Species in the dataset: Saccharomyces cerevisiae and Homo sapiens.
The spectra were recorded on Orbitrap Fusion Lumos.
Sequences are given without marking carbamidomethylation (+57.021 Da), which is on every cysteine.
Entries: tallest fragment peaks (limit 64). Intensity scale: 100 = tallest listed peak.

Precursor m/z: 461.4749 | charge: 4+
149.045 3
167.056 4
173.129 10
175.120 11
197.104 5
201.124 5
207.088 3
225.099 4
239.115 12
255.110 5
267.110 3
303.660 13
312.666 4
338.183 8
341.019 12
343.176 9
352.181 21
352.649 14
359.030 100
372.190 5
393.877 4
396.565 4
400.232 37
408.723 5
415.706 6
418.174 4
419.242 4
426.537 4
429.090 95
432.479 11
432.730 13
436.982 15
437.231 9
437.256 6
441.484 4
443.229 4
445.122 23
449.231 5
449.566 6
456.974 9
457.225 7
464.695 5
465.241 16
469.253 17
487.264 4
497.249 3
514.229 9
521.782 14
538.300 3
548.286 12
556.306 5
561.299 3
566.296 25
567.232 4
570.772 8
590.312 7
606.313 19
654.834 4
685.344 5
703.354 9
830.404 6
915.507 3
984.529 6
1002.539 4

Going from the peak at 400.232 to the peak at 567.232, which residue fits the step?
The gap amounts to 167.000; the matching residue is serine (S) with phosphorylation at residue mass 166.998.

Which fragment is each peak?
m/z 173.13: internal TV-CO
m/z 175.12: y1+
m/z 197.10: internal SH-CO
m/z 201.12: internal TV
m/z 207.09: internal SH-H2O
m/z 225.10: internal SH
m/z 239.12: b2+
m/z 267.11: internal EH
m/z 303.66: y5-H3PO4++
m/z 338.18: b3+
m/z 343.18: b6-H2O++
m/z 352.18: b6++
m/z 352.65: y5++
m/z 372.19: y6-H3PO4++
m/z 400.23: y3+
m/z 408.72: b7++
m/z 415.71: y7-H3PO4++
m/z 419.24: b4-H2O+
m/z 426.54: y10+++
m/z 436.98: parent-H3PO4++++
m/z 437.23: parent-H3PO4++++ iso1
m/z 437.26: b4+
m/z 456.97: parent-H2O++++
m/z 457.23: parent-H2O++++ iso1
m/z 464.70: y7++
m/z 465.24: y8-H3PO4++
m/z 469.25: y4-H3PO4+
m/z 514.23: y8++
m/z 521.78: y9-H3PO4++
m/z 538.30: a5+
m/z 548.29: b5-H2O+
m/z 561.30: b10-H2O++
m/z 566.30: b5+
m/z 567.23: y4+
m/z 570.77: y9++
m/z 590.31: y10-H3PO4++
m/z 606.31: y5-H3PO4+
m/z 654.83: y11-H3PO4++
m/z 685.34: b6-H2O+
m/z 703.35: b6+
m/z 830.40: y7-H3PO4+
m/z 915.51: b8+
m/z 984.53: b9-H2O+
m/z 1002.54: b9+

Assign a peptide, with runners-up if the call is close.
HTVVEHLVSHHS(ph)PQR
Estimated probability: 99%

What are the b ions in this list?
b2, b3, b4, b5, b6, b7, b8 and b9.

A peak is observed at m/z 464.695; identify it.
m/z 464.695 is labelled y7++, which refers to the last 7 residues (SHHSPQR), charge 2+.

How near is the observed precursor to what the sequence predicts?
The calculated value is m/z 461.4744, and the resulting error is +1.0 ppm.

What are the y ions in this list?
y1, y3, y4, y5, y7, y8, y9 and y10.